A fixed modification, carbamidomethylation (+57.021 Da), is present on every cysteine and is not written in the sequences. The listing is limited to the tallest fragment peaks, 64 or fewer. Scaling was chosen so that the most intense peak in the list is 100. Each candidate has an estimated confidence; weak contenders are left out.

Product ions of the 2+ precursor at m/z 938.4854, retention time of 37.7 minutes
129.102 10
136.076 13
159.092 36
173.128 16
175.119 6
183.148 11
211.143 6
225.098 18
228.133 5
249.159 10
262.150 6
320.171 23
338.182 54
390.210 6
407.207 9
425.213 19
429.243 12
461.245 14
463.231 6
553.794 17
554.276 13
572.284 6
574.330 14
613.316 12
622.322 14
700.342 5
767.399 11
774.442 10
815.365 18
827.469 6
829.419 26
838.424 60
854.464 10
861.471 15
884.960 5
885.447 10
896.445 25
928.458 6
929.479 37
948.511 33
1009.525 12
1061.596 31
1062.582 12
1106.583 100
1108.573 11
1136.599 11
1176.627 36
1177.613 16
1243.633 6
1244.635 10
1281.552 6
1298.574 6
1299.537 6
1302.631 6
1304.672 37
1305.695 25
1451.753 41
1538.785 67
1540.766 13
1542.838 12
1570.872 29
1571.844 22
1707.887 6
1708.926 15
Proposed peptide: SIHSFQDLSSSILAQSR - very high, 99%
Mods: none; Formula: C80H130N24O28; Backbone bonds with an ion: 14 of 16; Species: Homo sapiens
Fragment ions:
mz,ion
173.128,a2+
175.119,y1+
225.098,internal-HS
262.150,y2+
320.171,b3-H2O+
338.182,b3+
390.210,y3+
407.207,b4-H2O+
425.213,b4+
461.245,y4+
554.276,b5-H2O+
572.284,b5+
574.330,y5+
700.342,b6+
774.442,y7+
815.365,b7+
829.419,y15-H2O++
838.424,y15++
861.471,y8+
928.458,b8+
929.479,p-H2O++
948.511,y9+
1061.596,y10+
1176.627,y11+
1302.631,b12+
1304.672,y12+
1451.753,y13+
1538.785,y14+

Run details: Material from Homo sapiens was analysed. These are HCD spectra.